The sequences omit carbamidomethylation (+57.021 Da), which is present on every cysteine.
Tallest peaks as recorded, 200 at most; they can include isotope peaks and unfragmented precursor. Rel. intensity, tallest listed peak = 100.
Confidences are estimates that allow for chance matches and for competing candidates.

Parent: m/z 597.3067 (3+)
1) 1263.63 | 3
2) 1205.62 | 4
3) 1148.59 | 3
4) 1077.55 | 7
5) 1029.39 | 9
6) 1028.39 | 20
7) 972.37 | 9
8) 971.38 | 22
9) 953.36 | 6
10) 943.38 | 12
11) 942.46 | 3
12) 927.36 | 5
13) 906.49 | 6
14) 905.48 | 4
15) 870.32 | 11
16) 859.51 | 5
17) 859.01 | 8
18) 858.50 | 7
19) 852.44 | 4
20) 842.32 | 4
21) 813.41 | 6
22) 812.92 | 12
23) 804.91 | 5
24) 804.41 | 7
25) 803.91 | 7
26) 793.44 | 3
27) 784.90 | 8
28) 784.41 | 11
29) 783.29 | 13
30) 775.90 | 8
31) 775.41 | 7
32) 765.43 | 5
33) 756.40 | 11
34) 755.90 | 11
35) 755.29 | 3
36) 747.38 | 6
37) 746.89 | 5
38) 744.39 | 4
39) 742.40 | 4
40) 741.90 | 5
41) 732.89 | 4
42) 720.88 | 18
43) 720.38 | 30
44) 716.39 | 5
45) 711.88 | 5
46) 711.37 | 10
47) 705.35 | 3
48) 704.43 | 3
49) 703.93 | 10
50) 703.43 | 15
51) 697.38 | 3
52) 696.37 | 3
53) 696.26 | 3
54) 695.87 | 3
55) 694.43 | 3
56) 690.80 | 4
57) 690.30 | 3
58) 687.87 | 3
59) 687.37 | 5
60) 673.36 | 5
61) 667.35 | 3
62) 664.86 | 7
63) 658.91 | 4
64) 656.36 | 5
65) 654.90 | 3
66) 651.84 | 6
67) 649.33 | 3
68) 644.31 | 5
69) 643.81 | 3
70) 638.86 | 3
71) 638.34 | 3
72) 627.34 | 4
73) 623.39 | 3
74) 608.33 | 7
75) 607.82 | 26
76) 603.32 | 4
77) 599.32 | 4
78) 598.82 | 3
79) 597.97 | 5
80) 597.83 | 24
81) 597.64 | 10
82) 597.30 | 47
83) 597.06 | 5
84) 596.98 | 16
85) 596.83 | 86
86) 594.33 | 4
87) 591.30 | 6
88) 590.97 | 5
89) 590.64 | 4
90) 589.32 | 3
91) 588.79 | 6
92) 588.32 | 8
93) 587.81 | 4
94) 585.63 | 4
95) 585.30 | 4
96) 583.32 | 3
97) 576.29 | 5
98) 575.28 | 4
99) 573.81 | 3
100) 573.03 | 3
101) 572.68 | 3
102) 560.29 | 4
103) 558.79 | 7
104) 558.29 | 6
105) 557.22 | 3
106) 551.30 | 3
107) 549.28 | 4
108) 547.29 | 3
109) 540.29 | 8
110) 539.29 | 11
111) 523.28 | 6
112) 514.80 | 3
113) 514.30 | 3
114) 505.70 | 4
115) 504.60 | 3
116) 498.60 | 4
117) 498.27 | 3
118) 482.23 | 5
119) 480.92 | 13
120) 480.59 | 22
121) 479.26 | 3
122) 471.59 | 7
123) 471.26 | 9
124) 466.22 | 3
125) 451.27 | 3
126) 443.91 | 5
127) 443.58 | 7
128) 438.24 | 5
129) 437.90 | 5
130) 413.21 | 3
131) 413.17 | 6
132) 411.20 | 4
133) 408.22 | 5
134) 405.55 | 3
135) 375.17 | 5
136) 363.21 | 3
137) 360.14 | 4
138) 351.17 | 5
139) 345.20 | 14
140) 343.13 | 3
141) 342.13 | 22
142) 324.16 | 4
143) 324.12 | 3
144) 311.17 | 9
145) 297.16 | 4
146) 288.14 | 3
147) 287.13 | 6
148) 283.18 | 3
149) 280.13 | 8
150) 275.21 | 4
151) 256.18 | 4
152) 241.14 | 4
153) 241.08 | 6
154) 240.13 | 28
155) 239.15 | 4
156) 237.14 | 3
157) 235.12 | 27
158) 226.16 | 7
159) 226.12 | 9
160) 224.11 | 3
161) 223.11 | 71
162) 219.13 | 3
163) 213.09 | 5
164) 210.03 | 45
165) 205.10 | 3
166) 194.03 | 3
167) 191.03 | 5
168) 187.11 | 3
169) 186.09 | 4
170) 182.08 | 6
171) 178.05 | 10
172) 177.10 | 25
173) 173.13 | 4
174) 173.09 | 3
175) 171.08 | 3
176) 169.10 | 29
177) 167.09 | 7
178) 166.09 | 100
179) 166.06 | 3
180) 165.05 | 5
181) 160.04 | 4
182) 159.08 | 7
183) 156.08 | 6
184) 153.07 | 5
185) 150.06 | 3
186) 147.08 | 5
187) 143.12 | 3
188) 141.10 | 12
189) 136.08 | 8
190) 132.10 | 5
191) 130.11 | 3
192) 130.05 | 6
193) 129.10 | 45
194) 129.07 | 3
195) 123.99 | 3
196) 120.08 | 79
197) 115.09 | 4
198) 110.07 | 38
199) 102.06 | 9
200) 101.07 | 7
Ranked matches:
#1 HPKPQQQRDVPQAGGF, 99%
Mods: none; Calculated mass: 1788.9020 Da; Precursor mass error: -2.1 ppm; Explained intensity: 39%; Protein's organism: Homo sapiens; Precursor neutral mass: 1788.898 Da
Peak annotations: 101.07 [imm(Q)], 110.07 [imm(H)], 120.08 [imm(F)], 129.07 [internal-AG], 166.09 [y1], 167.09 [y1 isotope], 186.09 [internal-AGG], 205.10 [y2-H2O], 223.11 [y2], 224.11 [y2 isotope], 226.12 [internal-PQ], 226.16 [internal-PK], 235.12 [b2], 280.13 [y3], 297.16 [internal-PQA], 345.20 [b3-H2O], 351.17 [y4], 363.21 [b3], 411.20 [internal-PQAGG], 549.28 [b9-H2O 2+], 558.29 [b9 2+], 558.79 [b9 2+ isotope], 588.32 [b5], 589.32 [b5 isotope], 591.30 [parent-H2O 3+], 597.30 [parent 3+], 597.64 [parent 3+ isotope], 607.82 [b10 2+], 608.33 [b10 2+ isotope], 638.34 [internal-PQQQR], 705.35 [y13-H2O 2+], 711.37 [b12-H2O 2+], 711.88 [b12-H2O 2+ isotope], 716.39 [b6], 720.38 [b12 2+], 720.88 [b12 2+ isotope], 746.89 [b13-H2O 2+], 747.38 [b13-NH3 2+], 755.90 [b13 2+], 756.40 [b13 2+ isotope], 775.41 [b14-H2O 2+], 775.90 [b14-NH3 2+], 784.41 [b14 2+], 803.91 [b15-H2O 2+], 804.41 [b15-H2O 2+ isotope], 804.91 [b15-H2O 2+ 2nd isotope], 812.92 [b15 2+]

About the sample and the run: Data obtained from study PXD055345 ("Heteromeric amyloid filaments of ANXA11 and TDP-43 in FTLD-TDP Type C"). Source organism: Homo sapiens. Conditions of this sample: material: prefrontal cortex, sarkosyl-insoluble filament extract; clinical group: FTLD-TDP type C; extract: sarkosyl-insoluble, chymotrypsin digest; fraction: 2. Digestion of the proteins employed chymotrypsin. Measured on Q Exactive Plus (HCD).